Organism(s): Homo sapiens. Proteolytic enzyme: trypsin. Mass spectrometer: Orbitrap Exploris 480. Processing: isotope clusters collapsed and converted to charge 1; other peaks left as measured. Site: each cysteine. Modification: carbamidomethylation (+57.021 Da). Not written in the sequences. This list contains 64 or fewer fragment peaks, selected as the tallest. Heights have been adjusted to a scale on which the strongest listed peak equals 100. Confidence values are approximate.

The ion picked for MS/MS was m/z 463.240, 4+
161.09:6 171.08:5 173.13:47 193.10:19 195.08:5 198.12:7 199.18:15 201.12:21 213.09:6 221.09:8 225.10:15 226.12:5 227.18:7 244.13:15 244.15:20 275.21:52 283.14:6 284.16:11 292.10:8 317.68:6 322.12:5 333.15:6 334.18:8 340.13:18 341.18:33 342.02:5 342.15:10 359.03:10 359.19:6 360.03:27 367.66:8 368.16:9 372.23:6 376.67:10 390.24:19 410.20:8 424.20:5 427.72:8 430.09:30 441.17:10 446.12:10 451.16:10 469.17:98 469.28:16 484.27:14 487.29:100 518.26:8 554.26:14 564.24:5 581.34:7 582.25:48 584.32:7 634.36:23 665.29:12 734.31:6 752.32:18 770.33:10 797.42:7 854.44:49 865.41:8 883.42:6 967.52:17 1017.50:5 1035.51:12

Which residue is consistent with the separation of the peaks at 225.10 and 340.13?
The peaks are 115.03 apart, matching aspartate (D) with residue mass 115.03.

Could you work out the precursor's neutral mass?
1848.931 Da, found by subtracting 1.00728 from the m/z and multiplying the difference by 4.

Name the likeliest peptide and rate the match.
HSDELTSLLGYFPN(+0.98)KK
Estimated confidence: 0.99

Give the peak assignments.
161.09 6 unassigned
171.08 5 unassigned
173.13 47 int(SL-CO)
193.10 19 int(GY-CO)
195.08 5 unassigned
198.12 7 unassigned
199.18 15 int(LL-CO)
201.12 21 int(SL)
213.09 6 int(PN(+0.98))
221.09 8 int(GY)
225.10 15 b2+
226.12 5 unassigned
227.18 7 int(LL)
244.13 15 int(N(+0.98)K)
244.15 20 y4++
275.21 52 y2+
283.14 6 unassigned
284.16 11 unassigned
292.10 8 unassigned
317.68 6 y5++
322.12 5 b3-H2O+
333.15 6 b6-H2O++
334.18 8 int(LGY)
340.13 18 b3+
341.18 33 int(PN(+0.98)K)
342.02 5 unassigned
342.15 10 b6++
359.03 10 unassigned
359.19 6 unassigned
360.03 27 unassigned
367.66 8 unassigned
368.16 9 int(GYF)
372.23 6 y3-H2O+
376.67 10 b7-H2O++
390.24 19 y3+
410.20 8 unassigned
424.20 5 unassigned
427.72 8 y7++
430.09 30 unassigned
441.17 10 a4+
446.12 10 unassigned
451.16 10 b4-H2O+
469.17 98 b4+
469.28 16 y4-H2O+
484.27 14 y8++
487.29 100 y4+
518.26 8 b10-H2O++
554.26 14 a5+
564.24 5 b5-H2O+
581.34 7 unassigned
582.25 48 b5+
584.32 7 y10++
634.36 23 y5+
665.29 12 b6-H2O+
734.31 6 unassigned
752.32 18 b7-H2O+
770.33 10 b7+
797.42 7 y6+
854.44 49 y7+
865.41 8 b8-H2O+
883.42 6 b8+
967.52 17 y8+
1017.50 5 unassigned
1035.51 12 b10-H2O+

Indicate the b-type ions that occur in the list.
b2, b3, b4, b5, b6, b7 and b8.

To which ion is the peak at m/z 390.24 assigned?
m/z 390.24 is identified as y3+, representing the last 3 residues (NKK), charge 1+.

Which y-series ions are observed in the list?
y2, y3, y4, y5, y6, y7, y8 and y10.

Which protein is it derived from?
DNA repair protein RAD50 (RAD50, Q92878), residues 559 to 574.